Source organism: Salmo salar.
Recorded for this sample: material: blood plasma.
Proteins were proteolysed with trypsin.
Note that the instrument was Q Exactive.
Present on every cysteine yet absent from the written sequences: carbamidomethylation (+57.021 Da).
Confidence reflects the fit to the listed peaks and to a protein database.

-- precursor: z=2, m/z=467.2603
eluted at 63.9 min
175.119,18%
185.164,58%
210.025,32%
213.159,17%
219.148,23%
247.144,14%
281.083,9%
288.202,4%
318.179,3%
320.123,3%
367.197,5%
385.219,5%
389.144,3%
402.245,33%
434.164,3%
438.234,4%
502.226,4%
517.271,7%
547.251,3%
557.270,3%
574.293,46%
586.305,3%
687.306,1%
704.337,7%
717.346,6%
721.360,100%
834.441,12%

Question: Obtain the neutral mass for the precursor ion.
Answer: 932.506 Da, obtained as 2 × (m/z − 1.00728).

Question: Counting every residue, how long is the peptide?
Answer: It contains 8 residues.

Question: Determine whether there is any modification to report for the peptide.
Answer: None.

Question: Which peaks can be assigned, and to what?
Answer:
  175.119 y1 +R
  288.202 y2 +L
  402.245 y3 +N
  517.271 y4 +D
  574.293 y5 +G
  721.360 y6 +F
  834.441 y7 +L
  213.159 b2 +VL
  385.219 y3-NH3
  557.270 y5-NH3
  704.337 y6-NH3
  185.164 a2
  318.179 int. LFG
  320.123 int. FGD
  434.164 int. FGDN

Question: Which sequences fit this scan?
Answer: VLFGDNLR (confidence 99%)

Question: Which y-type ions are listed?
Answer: y1, y2, y3, y4, y5, y6 and y7.

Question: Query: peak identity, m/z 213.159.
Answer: What appears at m/z 213.159 is b2, namely the first 2 residues (VL), charge 1+.

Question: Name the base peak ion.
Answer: What appears at m/z 721.360 is y6, namely the last 6 residues (FGDNLR), charge 1+.